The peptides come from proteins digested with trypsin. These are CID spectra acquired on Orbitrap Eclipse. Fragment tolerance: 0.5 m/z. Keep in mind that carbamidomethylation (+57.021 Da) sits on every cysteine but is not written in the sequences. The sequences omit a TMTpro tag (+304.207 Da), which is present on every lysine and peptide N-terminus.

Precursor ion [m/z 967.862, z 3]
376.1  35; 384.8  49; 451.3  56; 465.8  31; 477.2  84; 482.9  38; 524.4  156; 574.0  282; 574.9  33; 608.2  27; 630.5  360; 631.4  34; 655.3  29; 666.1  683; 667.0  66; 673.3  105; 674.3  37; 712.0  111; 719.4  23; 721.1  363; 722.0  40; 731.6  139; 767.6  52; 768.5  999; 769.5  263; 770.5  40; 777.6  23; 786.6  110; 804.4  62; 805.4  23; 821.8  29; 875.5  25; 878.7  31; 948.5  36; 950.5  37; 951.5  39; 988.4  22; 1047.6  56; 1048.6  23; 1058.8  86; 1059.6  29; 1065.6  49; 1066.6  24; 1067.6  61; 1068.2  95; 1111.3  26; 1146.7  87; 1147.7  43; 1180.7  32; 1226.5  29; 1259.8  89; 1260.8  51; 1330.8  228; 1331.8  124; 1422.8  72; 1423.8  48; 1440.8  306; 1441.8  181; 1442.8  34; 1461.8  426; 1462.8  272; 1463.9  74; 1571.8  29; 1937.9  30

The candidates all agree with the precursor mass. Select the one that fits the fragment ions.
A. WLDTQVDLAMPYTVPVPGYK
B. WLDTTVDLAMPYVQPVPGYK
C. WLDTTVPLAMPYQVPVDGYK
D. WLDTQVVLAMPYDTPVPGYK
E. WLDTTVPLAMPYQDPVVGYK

Option D.

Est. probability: 0.99
Fragment matches: 768.5 y4; 666.1 b9^2; 1461.8 b10; 721.1 y10^2; 630.5 b8^2; 1440.8 y10; 574.0 b7^2; 1462.8 b10 isotope; 769.5 y4 isotope; 1330.8 b9; 1441.8 y10 isotope; 524.4 b6^2 or y7-H2O^2; 731.6 b10^2; 1331.8 b9 isotope; 712.0 y10-H2O^2; 786.6 y11^2; 1259.8 b8; 1146.7 b7; 1058.8 b16-H2O^2; 1422.8 y10-H2O; 1067.6 b16^2; 451.3 y1; 1260.8 b8 isotope; 384.8 y4^2; 1065.6 y7; 1147.7 b7 isotope; 482.9 y6^2; 948.5 b5; 1180.7 y8; 878.7 y13^2; 1937.9 b14; 821.8 y12^2; 1571.8 y11; 1066.6 y7 isotope; 719.4 b3; 777.6 y11-H2O^2